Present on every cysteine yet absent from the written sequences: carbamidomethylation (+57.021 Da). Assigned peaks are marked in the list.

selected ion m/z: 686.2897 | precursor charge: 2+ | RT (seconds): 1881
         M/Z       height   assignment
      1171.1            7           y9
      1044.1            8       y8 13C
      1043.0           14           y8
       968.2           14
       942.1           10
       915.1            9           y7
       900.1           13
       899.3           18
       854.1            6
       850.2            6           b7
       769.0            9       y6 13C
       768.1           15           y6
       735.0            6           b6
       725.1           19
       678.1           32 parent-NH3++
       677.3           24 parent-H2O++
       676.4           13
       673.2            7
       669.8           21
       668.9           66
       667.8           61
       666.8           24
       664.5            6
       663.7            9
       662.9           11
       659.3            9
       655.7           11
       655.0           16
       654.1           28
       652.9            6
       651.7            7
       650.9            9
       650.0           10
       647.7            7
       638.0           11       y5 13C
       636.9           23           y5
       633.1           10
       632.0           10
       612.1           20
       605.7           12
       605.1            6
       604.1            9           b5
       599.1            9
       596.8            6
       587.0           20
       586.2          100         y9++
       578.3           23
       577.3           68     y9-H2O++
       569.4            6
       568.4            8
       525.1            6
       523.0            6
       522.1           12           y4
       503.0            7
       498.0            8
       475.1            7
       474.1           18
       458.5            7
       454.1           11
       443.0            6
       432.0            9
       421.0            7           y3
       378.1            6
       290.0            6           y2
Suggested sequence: TVQQM[+15.9949]MDTMDR (98%)
Mods: oxidation on M5
Formula: C52H90N16O21S3
Measured neutral mass: 1370.565 Da
Stretches of unproven order: T1-V2, D10-R11

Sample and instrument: Protein digestion was performed with trypsin. The spectra were recorded with CID fragmentation. Expect fragment mass errors of up to 0.5 m/z.